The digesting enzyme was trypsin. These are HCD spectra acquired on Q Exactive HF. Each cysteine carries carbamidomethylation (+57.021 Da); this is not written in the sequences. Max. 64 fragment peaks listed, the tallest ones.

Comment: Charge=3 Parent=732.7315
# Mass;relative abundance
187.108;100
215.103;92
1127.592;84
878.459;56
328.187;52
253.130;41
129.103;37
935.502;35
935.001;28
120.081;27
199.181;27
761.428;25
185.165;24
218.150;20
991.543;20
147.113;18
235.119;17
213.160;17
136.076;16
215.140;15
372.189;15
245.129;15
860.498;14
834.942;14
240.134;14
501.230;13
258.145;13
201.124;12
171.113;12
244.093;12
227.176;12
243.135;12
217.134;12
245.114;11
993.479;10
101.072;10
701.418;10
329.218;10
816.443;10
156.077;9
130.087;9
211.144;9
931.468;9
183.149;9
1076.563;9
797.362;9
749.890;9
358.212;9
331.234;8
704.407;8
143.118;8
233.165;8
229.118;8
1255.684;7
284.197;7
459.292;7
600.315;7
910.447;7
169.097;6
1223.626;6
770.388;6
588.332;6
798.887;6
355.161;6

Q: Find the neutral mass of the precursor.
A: The m/z less the proton mass (1.00728), all multiplied by 3, is 2195.173 Da.

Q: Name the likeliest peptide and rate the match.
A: DVIISGLNEKPVDDLEQIAK
P(correct): 99%
Not ruled out: none close

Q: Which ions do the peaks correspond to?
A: 187.108 a2, 215.103 b2, 1127.592 y10, 878.459 y16^2, 328.187 b3, 129.103 y1-H2O, 935.502 y17^2 iso1, 935.001 y17^2, 199.181 II-CO internal, 185.165 VI-CO internal, 218.150 y2, 991.543 y18^2, 147.113 y1, 213.160 VI internal, 215.140 LE-CO internal, 372.189 NEK internal, 834.942 y15^2, 240.134 EK-H2O internal, 258.145 EK internal, 201.124 y2-NH3, 171.113 GL internal, 244.093 NE internal, 227.176 II internal, 243.135 LE internal, 101.072 Imm-Q, 701.418 y6, 816.443 y7, 130.087 y1-NH3, 931.468 y8, 749.890 y13^2, 331.234 y3, 143.118 GL-CO internal, 229.118 DL internal, 1255.684 y11, 459.292 y4, 588.332 y5

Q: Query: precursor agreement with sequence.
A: By calculation the m/z is 732.7301, which means an error of +1.9 ppm.

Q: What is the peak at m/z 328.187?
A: The ion at m/z 328.187 is b3, corresponding to the first 3 residues (DVI), charge 1+.